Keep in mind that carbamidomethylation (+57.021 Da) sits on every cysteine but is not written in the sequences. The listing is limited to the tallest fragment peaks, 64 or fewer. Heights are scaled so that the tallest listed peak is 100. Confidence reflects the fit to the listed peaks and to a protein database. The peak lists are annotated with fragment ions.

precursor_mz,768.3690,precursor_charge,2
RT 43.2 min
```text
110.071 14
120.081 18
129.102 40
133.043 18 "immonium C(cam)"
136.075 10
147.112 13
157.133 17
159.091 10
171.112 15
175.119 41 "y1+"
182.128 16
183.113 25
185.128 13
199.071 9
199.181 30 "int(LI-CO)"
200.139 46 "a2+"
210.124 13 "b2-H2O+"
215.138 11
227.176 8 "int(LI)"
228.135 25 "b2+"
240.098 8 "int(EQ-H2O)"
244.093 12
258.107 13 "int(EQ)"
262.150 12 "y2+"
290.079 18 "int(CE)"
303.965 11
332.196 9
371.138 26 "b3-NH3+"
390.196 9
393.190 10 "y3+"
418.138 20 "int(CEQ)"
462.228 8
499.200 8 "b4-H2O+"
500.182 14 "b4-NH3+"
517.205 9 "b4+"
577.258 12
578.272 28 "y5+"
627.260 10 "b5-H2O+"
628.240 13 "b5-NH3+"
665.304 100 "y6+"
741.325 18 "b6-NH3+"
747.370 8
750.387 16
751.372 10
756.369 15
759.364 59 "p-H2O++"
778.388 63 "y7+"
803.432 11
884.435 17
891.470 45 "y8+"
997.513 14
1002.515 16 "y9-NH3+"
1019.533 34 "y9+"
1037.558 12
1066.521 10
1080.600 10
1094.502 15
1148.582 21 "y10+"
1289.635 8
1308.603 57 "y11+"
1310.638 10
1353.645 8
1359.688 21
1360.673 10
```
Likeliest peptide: QVCEQLISGQMSR
Reliability: 0.99
PTMs: only the fixed ones
Molecular formula: C61H106N20O22S2
Backbone bonds with an ion: 10 of 12
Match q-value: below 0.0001
Protein: Collagen alpha-1(XII) chain (Col12a1, Q60847)
Location: 2912-2924
Order not shown by the fragments: Q1-V2, G9-Q10

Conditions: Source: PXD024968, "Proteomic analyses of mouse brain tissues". Biological source: Mus musculus. The peptides come from proteins digested with trypsin. Recorded with HCD fragmentation (instrument: Q Exactive HF).